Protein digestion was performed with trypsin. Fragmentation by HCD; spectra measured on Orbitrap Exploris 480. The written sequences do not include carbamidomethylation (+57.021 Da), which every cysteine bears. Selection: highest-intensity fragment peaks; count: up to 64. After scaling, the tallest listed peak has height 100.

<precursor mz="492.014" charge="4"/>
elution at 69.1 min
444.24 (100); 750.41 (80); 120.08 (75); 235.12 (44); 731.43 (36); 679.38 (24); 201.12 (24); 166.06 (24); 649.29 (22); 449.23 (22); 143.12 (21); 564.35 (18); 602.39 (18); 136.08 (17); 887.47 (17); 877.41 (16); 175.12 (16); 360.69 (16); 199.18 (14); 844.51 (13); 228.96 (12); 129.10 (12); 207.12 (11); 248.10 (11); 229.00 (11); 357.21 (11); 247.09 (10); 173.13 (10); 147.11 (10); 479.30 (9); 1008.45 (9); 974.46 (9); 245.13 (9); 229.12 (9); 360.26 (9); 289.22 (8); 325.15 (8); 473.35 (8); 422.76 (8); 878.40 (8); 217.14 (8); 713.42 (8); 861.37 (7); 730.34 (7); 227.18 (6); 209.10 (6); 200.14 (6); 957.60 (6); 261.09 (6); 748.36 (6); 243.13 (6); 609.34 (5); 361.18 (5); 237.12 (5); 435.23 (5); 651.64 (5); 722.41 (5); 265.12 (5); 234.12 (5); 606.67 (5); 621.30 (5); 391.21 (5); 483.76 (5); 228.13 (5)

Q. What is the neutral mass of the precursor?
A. The value is 1964.027 Da, the product of (m/z − 1.00728) and 4.

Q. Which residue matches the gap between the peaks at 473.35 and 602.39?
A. The residue matching the gap of 129.04 is glutamate (E), residue mass 129.04.

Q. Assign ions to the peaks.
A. imm(F) at 120.08; y1-H2O at 129.10; y1 at 147.11; y2 at 289.22; b5++ at 325.15; y6-H2O++ at 357.21; y3 at 360.26; b3 at 391.21; y7++ at 422.76; y4 at 473.35; y8++ at 479.30; y5 at 602.39; y15+++ at 606.67; y10++ at 609.34; a5 at 621.30; b5 at 649.29; y6-H2O at 713.42; b6-H2O at 730.34; y6 at 731.43; b6 at 748.36; y7 at 844.51; b7 at 877.41; y8 at 957.60; b8 at 1008.45

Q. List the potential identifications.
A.
#1 FSREEVEMLIEELAK(+14.02)K: strong

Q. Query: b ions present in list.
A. b3, b5, b6, b7 and b8.

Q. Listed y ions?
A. y1, y2, y3, y4, y5, y6, y7, y8, y10 and y15.

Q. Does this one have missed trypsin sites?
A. The peptide has 1, after R3.